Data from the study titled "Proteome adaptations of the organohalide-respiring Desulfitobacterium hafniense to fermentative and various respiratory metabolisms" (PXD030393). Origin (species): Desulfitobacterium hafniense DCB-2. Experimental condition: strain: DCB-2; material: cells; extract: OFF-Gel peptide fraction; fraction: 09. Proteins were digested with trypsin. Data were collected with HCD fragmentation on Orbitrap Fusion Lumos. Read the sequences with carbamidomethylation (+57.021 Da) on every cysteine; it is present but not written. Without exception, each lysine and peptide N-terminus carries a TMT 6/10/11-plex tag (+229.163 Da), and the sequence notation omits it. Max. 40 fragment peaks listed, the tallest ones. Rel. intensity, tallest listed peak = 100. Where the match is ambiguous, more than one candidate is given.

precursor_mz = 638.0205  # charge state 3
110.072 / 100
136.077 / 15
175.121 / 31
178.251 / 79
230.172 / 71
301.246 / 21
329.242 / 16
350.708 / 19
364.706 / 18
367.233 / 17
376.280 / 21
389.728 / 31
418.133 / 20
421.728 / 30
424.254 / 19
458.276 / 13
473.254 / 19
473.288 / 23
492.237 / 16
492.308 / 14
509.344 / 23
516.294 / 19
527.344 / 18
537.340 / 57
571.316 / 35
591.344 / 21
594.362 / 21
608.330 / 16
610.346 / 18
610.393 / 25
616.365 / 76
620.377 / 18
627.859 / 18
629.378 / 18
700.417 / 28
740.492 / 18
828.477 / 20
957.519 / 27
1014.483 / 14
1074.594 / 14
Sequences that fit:
1) M(+15.99)ITHNLEQALAVGNR (0.99)
Elemental formula: C78[13C]4H139N24[15N]O25S; Precursor mass error: +10.3 ppm; Cleavages seen: 9 of 14; Measured neutral mass: 1911.040 Da; Peptide ends: one end was not made by the enzyme; Order not fixed by the main ion series: M1-T3, A11-N14
Fragment ions: imm H 110.072; y1 175.121; cleaved tag 230.172; y7^2+ 350.708; b4^2+ 364.706; b5^2+ 421.728; y5 516.294; b3-64 527.344; b3 591.344; y6 629.378; y7 700.417; y8 828.477; y9 957.519